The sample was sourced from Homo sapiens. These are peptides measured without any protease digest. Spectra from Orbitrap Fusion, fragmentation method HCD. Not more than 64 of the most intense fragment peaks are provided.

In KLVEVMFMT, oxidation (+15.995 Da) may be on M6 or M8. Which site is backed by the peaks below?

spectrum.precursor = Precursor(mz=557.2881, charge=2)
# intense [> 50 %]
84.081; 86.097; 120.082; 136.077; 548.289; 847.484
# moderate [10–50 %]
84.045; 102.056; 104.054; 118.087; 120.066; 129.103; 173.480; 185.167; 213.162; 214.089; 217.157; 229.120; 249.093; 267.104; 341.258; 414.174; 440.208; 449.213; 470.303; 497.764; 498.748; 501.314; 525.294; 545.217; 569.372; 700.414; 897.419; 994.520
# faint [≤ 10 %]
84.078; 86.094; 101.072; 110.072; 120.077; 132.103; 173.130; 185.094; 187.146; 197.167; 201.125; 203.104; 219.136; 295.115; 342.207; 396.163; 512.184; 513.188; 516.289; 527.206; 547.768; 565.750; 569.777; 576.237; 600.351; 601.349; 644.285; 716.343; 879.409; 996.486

The modification is placed on M8, which gives KLVEVMFM[Oxidation]T. Ion(s) y2 at 267.104, b6 at 700.414 and b7 at 847.484: match for M8, no match for M6.

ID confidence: 99%
Ions assigned: 120.07 [y1]; 267.10 [y2]; 414.17 [y3]; 545.22 [y4]; 644.29 [y5]; 341.26 [b3]; 470.30 [b4]; 569.37 [b5]; 700.41 [b6]; 847.48 [b7]; 994.52 [b8]; 497.76 [b8(2+)]; 102.06 [y1-H2O]; 203.10 [y2-CH4SO]; 249.09 [y2-H2O]; 396.16 [y3-H2O]; 527.21 [y4-H2O]; 525.29 [precursor-CH4SO(2+)]; 548.29 [precursor-H2O(2+)]; 185.17 [LV-CO internal]; 201.13 [VE-CO internal]; 213.16 [LV internal]; 229.12 [VE internal]; 295.12 [FM[Oxidation] internal]; 342.21 [LVE internal]; 84.05 [imm E-H2O]; 84.08 [imm K-NH3]; 86.10 [imm L/I]; 104.05 [imm M]; 120.08 [imm F]